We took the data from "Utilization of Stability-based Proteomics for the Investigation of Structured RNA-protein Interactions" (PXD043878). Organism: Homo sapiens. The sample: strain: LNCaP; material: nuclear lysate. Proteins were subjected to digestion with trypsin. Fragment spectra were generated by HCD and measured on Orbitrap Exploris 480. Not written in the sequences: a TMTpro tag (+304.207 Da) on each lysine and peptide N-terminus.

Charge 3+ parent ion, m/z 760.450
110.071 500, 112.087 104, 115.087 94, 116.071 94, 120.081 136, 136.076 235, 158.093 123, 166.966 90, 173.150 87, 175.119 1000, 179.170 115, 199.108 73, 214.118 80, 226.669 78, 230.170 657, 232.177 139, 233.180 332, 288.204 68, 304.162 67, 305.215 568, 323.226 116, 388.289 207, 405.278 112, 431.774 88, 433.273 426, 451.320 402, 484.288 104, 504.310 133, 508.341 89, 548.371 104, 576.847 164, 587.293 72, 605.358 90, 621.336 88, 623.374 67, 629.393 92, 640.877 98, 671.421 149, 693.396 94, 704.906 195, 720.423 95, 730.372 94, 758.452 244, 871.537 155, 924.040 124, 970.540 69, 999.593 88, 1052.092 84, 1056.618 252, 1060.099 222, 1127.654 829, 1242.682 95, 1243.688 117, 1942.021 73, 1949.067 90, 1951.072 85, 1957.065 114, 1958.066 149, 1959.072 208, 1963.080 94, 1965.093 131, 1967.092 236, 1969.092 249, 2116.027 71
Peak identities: 112.087 = imm. R-NH3, 158.093 = y1-NH3, 175.119 = y1, 288.204 = y2, 305.215 = tag ion, 405.278 = a1, 433.273 = b1, 484.288 = y4-NH3, 504.310 = b2, 576.847 = b5(2+), 605.358 = b3, 640.877 = b7(2+), 671.421 = y6, 704.906 = b8(2+), 720.423 = internal-ATKD, 758.452 = y7, 871.537 = y8, 924.040 = y15(2+), 999.593 = y9, 1056.618 = y10, 1127.654 = y11, 1242.682 = y12, 1243.688 = y12 M+1
Possible identities:
- QATKDAGQISGLNVLR 99%
Modified residues: only the fixed ones
Backbone bonds with an ion: 12 of 15
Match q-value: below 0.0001
Neutral mass: 2278.328 Da
Order taken from the database: G11-V14